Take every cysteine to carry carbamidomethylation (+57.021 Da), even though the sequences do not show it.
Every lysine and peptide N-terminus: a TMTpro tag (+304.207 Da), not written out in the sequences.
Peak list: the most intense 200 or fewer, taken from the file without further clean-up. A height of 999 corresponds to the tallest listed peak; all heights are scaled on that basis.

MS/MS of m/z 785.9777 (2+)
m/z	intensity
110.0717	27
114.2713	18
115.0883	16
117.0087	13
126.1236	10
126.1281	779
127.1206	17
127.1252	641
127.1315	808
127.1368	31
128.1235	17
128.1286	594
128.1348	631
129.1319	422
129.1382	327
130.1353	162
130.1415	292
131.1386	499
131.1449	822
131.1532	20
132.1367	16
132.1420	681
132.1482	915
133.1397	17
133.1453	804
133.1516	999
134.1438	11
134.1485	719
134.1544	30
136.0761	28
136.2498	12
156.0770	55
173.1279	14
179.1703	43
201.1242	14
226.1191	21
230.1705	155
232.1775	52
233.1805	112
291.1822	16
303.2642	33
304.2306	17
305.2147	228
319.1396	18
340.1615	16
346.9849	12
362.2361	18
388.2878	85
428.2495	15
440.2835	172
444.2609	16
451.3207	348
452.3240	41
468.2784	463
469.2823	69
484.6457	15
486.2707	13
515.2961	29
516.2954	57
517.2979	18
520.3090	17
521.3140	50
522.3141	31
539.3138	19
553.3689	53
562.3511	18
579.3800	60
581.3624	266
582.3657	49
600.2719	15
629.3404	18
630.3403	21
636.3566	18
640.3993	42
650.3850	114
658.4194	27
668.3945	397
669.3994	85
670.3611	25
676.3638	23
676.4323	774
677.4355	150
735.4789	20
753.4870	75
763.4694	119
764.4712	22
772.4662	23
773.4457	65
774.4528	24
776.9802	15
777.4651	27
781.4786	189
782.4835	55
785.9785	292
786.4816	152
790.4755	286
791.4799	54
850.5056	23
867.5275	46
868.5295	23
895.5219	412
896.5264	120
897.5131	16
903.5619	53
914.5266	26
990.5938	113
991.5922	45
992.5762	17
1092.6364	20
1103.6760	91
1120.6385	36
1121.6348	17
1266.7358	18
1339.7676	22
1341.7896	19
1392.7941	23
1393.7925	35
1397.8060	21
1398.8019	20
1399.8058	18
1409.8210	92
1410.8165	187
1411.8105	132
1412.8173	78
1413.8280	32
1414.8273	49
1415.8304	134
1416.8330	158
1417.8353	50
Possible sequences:
#1 YLSINPQK, 99%
Elemental formula: C60[13C]14H121N13[15N]4O19
Monoisotopic mass: 1569.9376 Da
Precursor mass error: +2.1 ppm
Matched intensity: 88%
Termini: one end was not made by the enzyme
Fragment annotation: 133.1516: tag reporter; 132.1482: tag reporter; 131.1449: tag reporter; 127.1315: tag reporter; 133.1453: tag reporter; 126.1281: tag reporter; 676.4323: y3; 134.1485: tag reporter; 132.1420: tag reporter; 127.1252: tag reporter; 128.1348: tag reporter; 128.1286: tag reporter; 131.1386: tag reporter; 468.2784: b1; 129.1319: tag reporter; 895.5219: b5; 668.3945: b3; 451.3207: y1; 129.1382: tag reporter; 785.9785: precursor++; 130.1415: tag reporter; 790.4755: y4; 581.3624: b2; 305.2147: whole tag; 781.4786: b4; 440.2835: a1; 130.1353: tag reporter; 786.4816: precursor++ 13C; 677.4355: y3 13C; 896.5264: b5 13C; 763.4694: b4-H2O; 650.3850: b3-H2O; 990.5938: y6; 1103.6760: y7; 669.3994: b3 13C; 753.4870: a4; 469.2823: b1 13C; 773.4457: y4-NH3; 579.3800: y2; 782.4835: b4 13C; 791.4799: y4 13C; 903.5619: y5; 553.3689: a2; 582.3657: b2 13C; 867.5275: a5; 991.5922: y6 13C; 640.3993: a3; 452.3240: y1 13C; 1120.6385: b7; 127.1368: tag reporter; 134.1544: tag reporter; 136.0761: imm. Y; 658.4194: y3-H2O; 777.4651: precursor-NH3++; 774.4528: y4-NH3 13C; 772.4662: y4-H2O; 868.5295: a5 13C; 764.4712: b4-H2O 13C; 226.1191: int(PQ); 1092.6364: a7; 562.3511: y2-NH3; 992.5762: b6; 1121.6348: b7 13C; 127.1206: tag reporter; 133.1397: tag reporter; 128.1235: tag reporter; 132.1367: tag reporter; 340.1615: int(NPQ); 428.2495: int(LSIN); 201.1242: int(LS); 173.1279: int(LS-CO); 134.1438: tag reporter; 126.1236: tag reporter

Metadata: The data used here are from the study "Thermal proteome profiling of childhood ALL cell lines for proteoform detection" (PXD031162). The origin of the sample is Homo sapiens. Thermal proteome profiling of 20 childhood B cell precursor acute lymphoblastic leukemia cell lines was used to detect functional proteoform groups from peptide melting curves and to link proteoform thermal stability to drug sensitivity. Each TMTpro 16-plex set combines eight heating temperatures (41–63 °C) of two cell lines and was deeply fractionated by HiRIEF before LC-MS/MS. Enzymatic digestion was performed using trypsin. Measured on Q Exactive HF (HCD).